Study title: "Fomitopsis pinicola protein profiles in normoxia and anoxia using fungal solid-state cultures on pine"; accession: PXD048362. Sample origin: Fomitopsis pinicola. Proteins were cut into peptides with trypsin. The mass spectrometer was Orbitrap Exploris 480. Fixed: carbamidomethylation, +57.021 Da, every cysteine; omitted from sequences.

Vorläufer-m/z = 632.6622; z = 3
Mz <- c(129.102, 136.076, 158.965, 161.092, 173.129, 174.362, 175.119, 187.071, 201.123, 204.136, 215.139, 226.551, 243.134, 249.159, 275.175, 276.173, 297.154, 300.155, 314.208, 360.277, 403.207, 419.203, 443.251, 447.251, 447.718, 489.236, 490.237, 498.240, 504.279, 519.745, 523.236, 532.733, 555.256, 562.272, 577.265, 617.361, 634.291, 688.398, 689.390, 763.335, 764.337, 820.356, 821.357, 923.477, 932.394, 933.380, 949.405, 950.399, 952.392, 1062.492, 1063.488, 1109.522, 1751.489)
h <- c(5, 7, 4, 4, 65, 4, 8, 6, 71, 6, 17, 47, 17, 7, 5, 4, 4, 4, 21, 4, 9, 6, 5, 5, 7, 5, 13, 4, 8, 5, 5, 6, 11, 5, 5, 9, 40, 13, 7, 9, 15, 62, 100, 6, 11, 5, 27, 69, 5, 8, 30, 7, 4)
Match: TSVHHFQGTNVALGTAAGK [90%]
Mods: none
Share of listed intensity explained: 12%
Neutral mass: 1894.965 Da
Interpreted peaks: 688.398 y8+; 555.256 b10++; 617.361 y7+; 504.279 y6+; 1109.522 b10+; 447.718 b8++; 419.203 b7++; 204.136 y2+; 129.102 y1-H2O+; 489.236 b9-H2O++; 275.175 y3+; 562.272 b5+; 447.251 y5+; 161.092 a2+; 498.240 b9++
Probable co-eluting peptide: SLLEGEGSSGGGGR (2+), giving 175.119 y1+; 201.123 b2+; 314.208 b3+; 403.207 y5+; 443.251 b4+; 490.237 y6+; 577.265 y7+; 634.291 y8+; 763.335 y9+; 820.356 y10+